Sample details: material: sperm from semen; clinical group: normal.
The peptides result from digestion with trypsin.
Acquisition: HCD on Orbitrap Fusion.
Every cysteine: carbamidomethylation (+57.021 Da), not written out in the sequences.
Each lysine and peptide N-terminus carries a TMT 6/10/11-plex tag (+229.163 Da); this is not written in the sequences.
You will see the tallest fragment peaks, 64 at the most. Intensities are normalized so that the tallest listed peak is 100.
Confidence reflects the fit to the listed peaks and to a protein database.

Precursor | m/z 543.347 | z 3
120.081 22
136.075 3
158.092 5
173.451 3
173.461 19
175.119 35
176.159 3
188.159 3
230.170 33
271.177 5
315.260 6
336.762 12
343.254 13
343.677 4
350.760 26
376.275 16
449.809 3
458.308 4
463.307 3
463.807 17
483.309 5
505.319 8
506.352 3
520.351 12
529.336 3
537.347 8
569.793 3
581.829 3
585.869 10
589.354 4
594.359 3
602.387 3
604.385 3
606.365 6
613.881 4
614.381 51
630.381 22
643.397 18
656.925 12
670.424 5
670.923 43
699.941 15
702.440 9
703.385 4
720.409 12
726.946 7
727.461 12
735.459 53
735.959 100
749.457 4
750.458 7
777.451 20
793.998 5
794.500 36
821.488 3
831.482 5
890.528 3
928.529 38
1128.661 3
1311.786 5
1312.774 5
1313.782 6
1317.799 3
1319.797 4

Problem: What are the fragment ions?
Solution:
175.12  y_1
458.31  y_4
589.35  y_5
831.48  y_7
928.53  y_8
643.40  y_9(2+)
343.25  b_1
350.76  b_2(2+)
463.81  b_4(2+)
520.35  b_5(2+)
585.87  b_6(2+)
614.38  b_7(2+)
670.92  b_8(2+)
727.46  b_9(2+)
158.09  y_1-NH3
271.18  y_2-NH3
315.26  a_1
537.35  precursor-H2O(3+)
230.17  whole tag

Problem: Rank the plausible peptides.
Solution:
* LKPELMGLIR, 99%